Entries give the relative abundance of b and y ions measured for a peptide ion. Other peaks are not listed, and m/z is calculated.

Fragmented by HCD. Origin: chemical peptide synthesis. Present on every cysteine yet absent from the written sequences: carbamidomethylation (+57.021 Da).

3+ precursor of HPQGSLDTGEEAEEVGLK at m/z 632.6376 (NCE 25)
(147.11,14) y1
(235.12,9) b2
(260.20,5) y2
(317.22,36) y3
(363.18,2) b3
(368.17,4) b7²⁺
(373.21,4) y7²⁺
(416.29,17) y4
(418.70,13) b8²⁺
(437.73,4) y8²⁺
(447.21,7) b9²⁺
(502.25,4) y9²⁺
(507.23,9) b5
(511.73,24) b10²⁺
(530.76,5) y10²⁺
(545.33,24) y5
(576.25,28) b11²⁺
(581.29,11) y11²⁺
(611.77,14) b12²⁺
(620.32,17) b6
(674.37,59) y6
(676.29,6) b13²⁺
(735.34,42) b7
(740.81,9) b14²⁺
(745.41,100) y7
(818.86,4) b16²⁺
(836.39,36) b8
(874.45,69) y8
(893.41,39) b9
(1003.49,19) y9
(1022.45,31) b10
(1060.52,21) y10
(1151.50,6) b11
(1161.56,4) y11
(1222.53,3) b12
(1276.59,1) y12

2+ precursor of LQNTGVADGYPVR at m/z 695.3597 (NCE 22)
(175.12,9) y1
(242.15,100) b2
(356.19,22) b3
(371.24,57) y3
(457.24,22) b4
(514.26,9) b5
(534.30,4) y4
(574.79,13) y11²⁺
(591.32,30) y5
(613.33,22) b6
(638.82,17) y12²⁺
(684.37,9) b7
(706.35,26) y6
(777.39,70) y7
(799.39,9) b8
(876.46,13) y8
(933.48,43) y9
(1019.48,13) b10
(1034.53,22) y10
(1148.57,78) y11

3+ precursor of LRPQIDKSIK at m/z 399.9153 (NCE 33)
(147.11,69) y1
(238.17,3) y4²⁺
(248.16,6) b4²⁺
(260.20,14) y2
(270.19,51) b2
(347.23,33) y3
(367.25,5) b3
(416.25,6) y7²⁺
(464.78,8) y8²⁺
(469.77,20) b8²⁺
(475.32,21) y4
(495.30,100) b4
(526.32,5) b9²⁺
(542.83,11) y9²⁺
(590.35,45) y5
(608.39,9) b5
(703.43,12) y6
(723.41,28) b6
(831.49,4) y7
(851.51,6) b7
(938.54,4) b8

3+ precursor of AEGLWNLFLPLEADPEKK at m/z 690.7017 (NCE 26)
(147.11,3) y1
(201.09,53) b2
(251.16,4) y4²⁺
(258.11,54) b3
(275.21,8) y2
(371.19,18) b4
(408.71,2) y7²⁺
(501.30,30) y4
(513.78,54) y9²⁺
(557.27,8) b5
(570.32,13) y10²⁺
(616.33,5) y5
(643.85,25) y11²⁺
(671.31,3) b6
(687.37,10) y6
(700.40,18) y12²⁺
(757.42,45) y13²⁺
(784.40,8) b7
(816.41,12) y7
(850.46,100) y14²⁺
(907.00,8) y15²⁺
(929.49,6) y8
(931.47,7) b8
(935.51,86) y16²⁺
(1000.03,3) y17²⁺
(1026.55,86) y9
(1044.55,6) b9
(1139.63,15) y10
(1286.70,14) y11
(1399.78,3) y12
(1513.83,2) y13

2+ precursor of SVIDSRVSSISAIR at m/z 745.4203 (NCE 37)
(175.12,31) y1
(187.11,17) b2
(288.20,4) y2
(446.27,4) y4
(538.31,100) y10²⁺
(595.83,4) y11²⁺
(646.39,4) y6
(658.35,4) b6
(733.42,19) y7
(832.49,17) y8
(931.48,6) b9
(1131.60,6) b11
(1202.64,10) b12
(1315.72,4) b13

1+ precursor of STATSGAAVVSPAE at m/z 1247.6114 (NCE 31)
(148.06,3) y1
(189.09,3) b2
(219.10,7) y2
(260.12,3) b3
(316.15,89) y3
(361.17,12) b4
(403.18,60) y4
(448.20,7) b5
(502.25,7) y5
(505.23,7) b6
(576.26,37) b7
(601.32,9) y6
(647.30,100) b8
(672.36,4) y7
(746.37,89) b9
(845.44,29) b10
(887.45,5) y10
(932.47,13) b11

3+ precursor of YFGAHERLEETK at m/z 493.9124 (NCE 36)
(147.11,51) y1
(248.16,80) y2
(311.14,10) b2
(368.16,6) b3
(377.20,9) y3
(388.22,1) y6²⁺
(452.74,2) y7²⁺
(506.25,6) y4
(521.27,51) y8²⁺
(552.27,6) b9²⁺
(556.79,12) y9²⁺
(585.30,100) y10²⁺
(619.33,7) y5
(658.83,51) y11²⁺
(775.43,12) y6
(904.47,33) y7
(1041.53,31) y8
(1169.59,2) y10

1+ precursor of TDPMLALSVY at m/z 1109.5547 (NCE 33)
(182.08,4) y1
(217.08,3) b2
(281.15,5) y2
(314.13,21) b3
(445.18,36) b4
(552.30,2) y5
(558.26,57) b5
(629.30,100) b6
(742.38,30) b7
(829.41,10) b8
(893.48,2) y8

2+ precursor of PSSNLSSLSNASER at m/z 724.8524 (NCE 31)
(175.12,14) y1
(185.09,19) b2
(272.12,6) b3
(304.16,2) y2
(386.17,22) b4
(391.19,6) y3
(462.23,7) y4
(499.25,16) b5
(576.27,7) y5
(586.28,4) b6
(663.31,28) y6
(776.39,16) y7
(863.42,40) y8
(873.43,3) b9
(950.45,100) y9
(1063.54,23) y10
(1177.58,15) y11
(1264.61,25) y12
(1351.64,24) y13

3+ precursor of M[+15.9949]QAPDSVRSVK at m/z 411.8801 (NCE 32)
(147.11,21) y1
(246.18,2) y2
(276.10,11) b2
(333.21,3) y3
(338.21,26) y6²⁺
(347.14,9) b3
(395.72,8) y7²⁺
(444.25,100) y8²⁺
(479.77,21) y9²⁺
(489.31,6) y4
(588.38,4) y5
(675.41,20) y6
(790.44,24) y7
(887.49,10) y8

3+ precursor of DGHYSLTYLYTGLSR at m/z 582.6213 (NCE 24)
(175.12,3) y1
(262.15,5) y2
(267.16,6) y5²⁺
(310.11,2) b3
(348.69,13) y6²⁺
(375.24,8) y3
(387.67,4) b7²⁺
(405.23,4) y7²⁺
(432.26,55) y4
(469.21,14) b8²⁺
(473.18,3) b4
(486.76,3) y8²⁺
(525.75,17) b9²⁺
(533.30,76) y5
(560.21,2) b5
(607.28,4) b10²⁺
(657.80,7) b11²⁺
(673.29,6) b6
(696.37,100) y6
(774.34,25) b7
(809.45,18) y7
(937.41,49) b8
(972.51,6) y8
(1050.49,38) b9
(1213.55,4) b10

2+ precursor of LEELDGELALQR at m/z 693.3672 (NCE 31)
(175.12,34) y1
(243.13,79) b2
(303.18,16) y2
(372.18,54) b3
(416.26,20) y3
(485.26,4) b4
(487.30,32) y4
(600.38,36) y5
(729.43,10) y6
(786.45,70) y7
(901.47,100) y8
(1014.56,39) y9
(1143.60,48) y10
(1272.64,7) y11

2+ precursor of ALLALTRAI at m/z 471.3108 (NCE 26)
(132.10,4) y1
(185.13,70) b2
(287.19,3) y5²⁺
(298.21,31) b3
(359.24,4) y3
(369.25,15) b4
(370.24,6) b7²⁺
(379.25,12) y7²⁺
(460.29,35) y4
(573.37,70) y5
(644.41,100) y6
(739.48,5) b7
(757.49,77) y7
(810.52,5) b8

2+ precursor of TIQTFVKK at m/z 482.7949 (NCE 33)
(147.11,32) y1
(215.14,39) b2
(275.21,54) y2
(343.20,8) b3
(374.28,23) y3
(375.73,6) y6²⁺
(432.27,10) y7²⁺
(444.25,3) b4
(521.34,22) y4
(622.39,52) y5
(690.38,1) b6
(750.45,100) y6
(863.53,6) y7